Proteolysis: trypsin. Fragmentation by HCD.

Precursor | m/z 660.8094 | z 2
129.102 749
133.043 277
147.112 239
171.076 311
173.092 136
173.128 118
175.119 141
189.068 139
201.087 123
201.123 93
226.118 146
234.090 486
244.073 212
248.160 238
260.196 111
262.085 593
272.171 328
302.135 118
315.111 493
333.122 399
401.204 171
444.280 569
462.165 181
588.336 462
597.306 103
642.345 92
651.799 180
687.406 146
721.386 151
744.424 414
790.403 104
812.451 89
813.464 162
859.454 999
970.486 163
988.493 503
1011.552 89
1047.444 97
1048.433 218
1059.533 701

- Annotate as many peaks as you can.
  - 147.112: y1
- 248.160: y2
- 444.280: y4
- 588.336: y6
- 687.406: y7
- 744.424: y8
- 859.454: y9
- 988.493: y10
- 1059.533: y11
- 262.085: b2
- 333.122: b3
- 462.165: b4
- 129.102: y1-H2O
- 970.486: y10-H2O
- 244.073: b2-H2O
- 315.111: b3-H2O
- 133.043: a1
- 234.090: a2
- 651.799: precursor-H2O 2+
- 173.092: internal-TA
- 173.128: internal-VT-CO
- 201.087: internal-AE
- 201.123: internal-VT
- 302.135: internal-TAE

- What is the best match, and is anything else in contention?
  C[Carbamidomethyl]TAEN[Deamidated]GVGSPVTK (99%)

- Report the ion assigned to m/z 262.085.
  m/z 262.085: b2, the first 2 residues (CT), charge 1+.

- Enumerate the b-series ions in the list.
  b2, b3 and b4.

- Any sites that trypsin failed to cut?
  No missed sites.